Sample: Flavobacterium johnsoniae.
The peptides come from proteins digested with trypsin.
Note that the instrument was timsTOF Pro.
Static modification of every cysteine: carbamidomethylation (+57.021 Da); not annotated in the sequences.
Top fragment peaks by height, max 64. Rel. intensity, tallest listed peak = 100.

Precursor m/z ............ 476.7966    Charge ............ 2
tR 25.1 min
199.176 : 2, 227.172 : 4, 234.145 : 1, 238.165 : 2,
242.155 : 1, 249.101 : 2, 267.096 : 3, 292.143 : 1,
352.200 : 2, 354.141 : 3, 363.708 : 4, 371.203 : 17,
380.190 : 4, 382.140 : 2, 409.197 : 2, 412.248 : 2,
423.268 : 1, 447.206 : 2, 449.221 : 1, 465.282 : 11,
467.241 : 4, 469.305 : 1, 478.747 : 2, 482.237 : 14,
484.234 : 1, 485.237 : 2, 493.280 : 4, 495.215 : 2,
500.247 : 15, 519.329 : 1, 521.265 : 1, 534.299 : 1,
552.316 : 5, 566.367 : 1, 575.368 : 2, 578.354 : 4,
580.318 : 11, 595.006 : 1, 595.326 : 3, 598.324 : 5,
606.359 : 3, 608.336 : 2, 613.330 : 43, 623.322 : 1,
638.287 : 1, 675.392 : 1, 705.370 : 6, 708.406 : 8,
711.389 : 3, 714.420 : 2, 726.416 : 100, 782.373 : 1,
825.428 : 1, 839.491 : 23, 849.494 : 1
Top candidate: LILLEHSK, probability 0.99
Monoisotopic mass: 951.5753 Da
Precursor mass error: +3.5 ppm
Bonds covered: 6 of 7
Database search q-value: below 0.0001
Source protein: Proline iminopeptidase (SAMN05444388_109127, A0A1M5S570)
Organism: Flavobacterium johnsoniae
Measured neutral mass: 951.579 Da
Residues whose order the peaks leave open: S7-K8
Peak annotations:
ion	m/z
y2+	234.145
y3+	371.203
y4+	500.247
y5+	613.330
y6+	726.416
y6++	363.708
y7+	839.491
b2+	227.172
y4-H2O+	482.237
y5-H2O+	595.326
y6-H2O+	708.406
int(EHS)	354.141
int(LEH)	380.190
int(ILLE)	469.305
int(LLEH)	493.280